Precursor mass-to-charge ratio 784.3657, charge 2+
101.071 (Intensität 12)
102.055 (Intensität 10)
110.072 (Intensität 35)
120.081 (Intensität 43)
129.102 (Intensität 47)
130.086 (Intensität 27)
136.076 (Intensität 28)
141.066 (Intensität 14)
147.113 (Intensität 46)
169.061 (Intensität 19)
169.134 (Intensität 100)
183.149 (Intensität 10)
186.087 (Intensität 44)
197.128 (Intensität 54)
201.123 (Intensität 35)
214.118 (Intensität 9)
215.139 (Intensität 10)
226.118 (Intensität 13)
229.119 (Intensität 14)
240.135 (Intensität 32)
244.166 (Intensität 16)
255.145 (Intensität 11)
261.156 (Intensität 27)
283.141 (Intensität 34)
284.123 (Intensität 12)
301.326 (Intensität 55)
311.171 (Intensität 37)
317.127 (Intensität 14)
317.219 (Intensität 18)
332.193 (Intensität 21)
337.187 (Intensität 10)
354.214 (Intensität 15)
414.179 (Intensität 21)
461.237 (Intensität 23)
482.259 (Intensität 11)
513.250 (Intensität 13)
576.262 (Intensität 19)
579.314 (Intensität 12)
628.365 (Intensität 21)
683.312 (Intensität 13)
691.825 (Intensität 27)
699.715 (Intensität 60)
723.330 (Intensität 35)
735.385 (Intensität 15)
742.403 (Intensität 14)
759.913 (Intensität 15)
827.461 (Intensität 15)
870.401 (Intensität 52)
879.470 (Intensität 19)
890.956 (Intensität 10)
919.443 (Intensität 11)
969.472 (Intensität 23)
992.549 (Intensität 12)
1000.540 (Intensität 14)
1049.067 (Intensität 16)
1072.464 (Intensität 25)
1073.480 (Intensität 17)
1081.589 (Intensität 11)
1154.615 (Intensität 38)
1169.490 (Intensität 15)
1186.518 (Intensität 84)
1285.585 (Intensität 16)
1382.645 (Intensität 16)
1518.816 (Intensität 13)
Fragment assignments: y10 at 1186.518; y7 at 870.401; y1-H2O at 129.102; y1 at 147.113; b2 at 186.087; Imm-F at 120.081; int. NPV at 311.171; y6 at 723.330; b3 at 283.141; y1-NH3 at 130.086; y12++ at 691.825; y2 at 261.156; y4 at 461.237; y8 at 969.472; y3 at 332.193; int. PVNC at 414.179; b2-NH3 at 169.061; y5 at 576.262; y11 at 1285.585; y12 at 1382.645; y10-NH3 at 1169.490; int. VNC at 317.127; int. PVNCV at 513.250; y12-NH3++ at 683.312; a3 at 255.145; Imm-E at 102.055
Sequences that fit:
* ANPVNCVFFDEANK [0.99]
Modifications: none; Backbone bonds with an ion: 11 of 13

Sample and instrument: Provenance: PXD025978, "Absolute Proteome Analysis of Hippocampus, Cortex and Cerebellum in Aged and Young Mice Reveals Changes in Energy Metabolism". Taxon: Mus musculus. Proteolytic enzyme: trypsin. Run on Q Exactive HF, fragmented with HCD.